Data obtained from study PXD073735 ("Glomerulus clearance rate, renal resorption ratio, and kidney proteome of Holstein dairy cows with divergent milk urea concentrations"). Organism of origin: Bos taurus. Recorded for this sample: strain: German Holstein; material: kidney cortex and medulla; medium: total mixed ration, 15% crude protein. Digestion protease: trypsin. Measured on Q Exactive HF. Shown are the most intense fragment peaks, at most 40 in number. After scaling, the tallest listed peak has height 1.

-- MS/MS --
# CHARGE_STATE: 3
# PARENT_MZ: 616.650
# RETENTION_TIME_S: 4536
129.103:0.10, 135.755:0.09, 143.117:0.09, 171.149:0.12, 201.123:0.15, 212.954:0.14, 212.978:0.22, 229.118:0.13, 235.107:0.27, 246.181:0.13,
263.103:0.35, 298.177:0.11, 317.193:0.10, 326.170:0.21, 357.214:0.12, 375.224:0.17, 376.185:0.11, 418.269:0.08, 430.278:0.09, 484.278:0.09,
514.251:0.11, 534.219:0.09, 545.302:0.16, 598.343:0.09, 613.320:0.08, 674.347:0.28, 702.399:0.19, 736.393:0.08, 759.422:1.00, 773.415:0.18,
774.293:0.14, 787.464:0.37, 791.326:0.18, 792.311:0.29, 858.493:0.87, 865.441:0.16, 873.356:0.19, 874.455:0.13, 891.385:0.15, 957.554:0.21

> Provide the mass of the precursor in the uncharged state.
1846.928 Da [(m/z − 1.00728) × 3].

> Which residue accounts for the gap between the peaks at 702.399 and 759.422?
The peaks are 57.023 apart, matching glycine (G) with residue mass 57.021.

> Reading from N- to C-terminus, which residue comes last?
K = lysine.

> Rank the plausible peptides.
M(ox)SIN(deam)AEEVVVGDLVEVK (prob. 0.90)

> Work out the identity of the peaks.
129.103 is y1-H2O | 201.123 is internal SI | 229.118 is internal IN(deam) | 246.181 is y2 | 357.214 is y3-H2O | 375.224 is y3 | 534.219 is b5 | 702.399 is y6 | 759.422 is y7 | 774.293 is b7-H2O | 792.311 is b7 | 858.493 is y8 | 873.356 is b8-H2O | 891.385 is b8 | 957.554 is y9

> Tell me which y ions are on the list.
y2, y3, y6, y7, y8 and y9.

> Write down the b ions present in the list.
b5, b7 and b8.

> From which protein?
Sodium/potassium-transporting ATPase subunit alpha-1 (ATP1A1, Q08DA1), residues 176 to 192.

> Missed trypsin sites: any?
Zero.